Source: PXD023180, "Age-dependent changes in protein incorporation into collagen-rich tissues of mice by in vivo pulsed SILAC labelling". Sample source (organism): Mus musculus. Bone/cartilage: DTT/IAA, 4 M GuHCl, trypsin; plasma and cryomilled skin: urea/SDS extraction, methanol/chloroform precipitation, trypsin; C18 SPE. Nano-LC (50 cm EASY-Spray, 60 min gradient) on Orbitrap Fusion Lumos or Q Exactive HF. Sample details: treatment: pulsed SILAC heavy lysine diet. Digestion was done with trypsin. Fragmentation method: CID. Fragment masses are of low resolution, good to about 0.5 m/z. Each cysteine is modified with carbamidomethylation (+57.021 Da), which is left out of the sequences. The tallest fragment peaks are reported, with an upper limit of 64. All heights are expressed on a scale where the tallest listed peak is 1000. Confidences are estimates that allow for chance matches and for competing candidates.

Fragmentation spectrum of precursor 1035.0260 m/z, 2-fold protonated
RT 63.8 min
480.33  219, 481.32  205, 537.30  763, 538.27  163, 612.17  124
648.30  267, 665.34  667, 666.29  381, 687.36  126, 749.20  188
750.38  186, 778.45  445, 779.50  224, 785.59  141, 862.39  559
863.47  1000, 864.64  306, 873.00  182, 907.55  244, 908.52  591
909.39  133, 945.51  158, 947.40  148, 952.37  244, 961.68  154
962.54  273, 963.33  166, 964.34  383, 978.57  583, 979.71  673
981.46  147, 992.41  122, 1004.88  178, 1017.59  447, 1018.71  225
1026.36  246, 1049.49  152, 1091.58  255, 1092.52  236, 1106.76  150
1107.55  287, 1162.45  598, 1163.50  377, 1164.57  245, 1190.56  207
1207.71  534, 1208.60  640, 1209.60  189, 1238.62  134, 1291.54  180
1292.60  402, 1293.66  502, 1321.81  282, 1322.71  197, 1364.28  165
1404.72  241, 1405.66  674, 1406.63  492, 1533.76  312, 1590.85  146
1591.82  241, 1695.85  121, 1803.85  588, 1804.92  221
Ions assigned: [(480.33, "y4"), (537.30, "y5"), (538.27, "y5 iso1"), (648.30, "y6-17"), (665.34, "y6"), (666.29, "y6 iso1"), (749.20, "b6"), (778.45, "y7"), (779.50, "y7 iso1"), (862.39, "b7"), (907.55, "y8"), (945.51, "b8-18"), (978.57, "y9"), (1091.58, "b9"), (1162.45, "b10"), (1163.50, "b10 iso1"), (1190.56, "y11-17"), (1207.71, "y11"), (1291.54, "b11"), (1404.72, "b12")]
Potential peptides:
#1 DVYEELLTQAEIQGNVNK[Label:13C(6)] | 99%
Mods: a heavy SILAC label on K18
Chemical formula: C83[13C]6H143N23O33
Theoretical neutral mass: 2068.0420 Da
Bond coverage: 8 of 17
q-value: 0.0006
Observed mass: 2068.037 Da
Residues whose order the peaks leave open: D1-L6, T8-Q9, N15-K18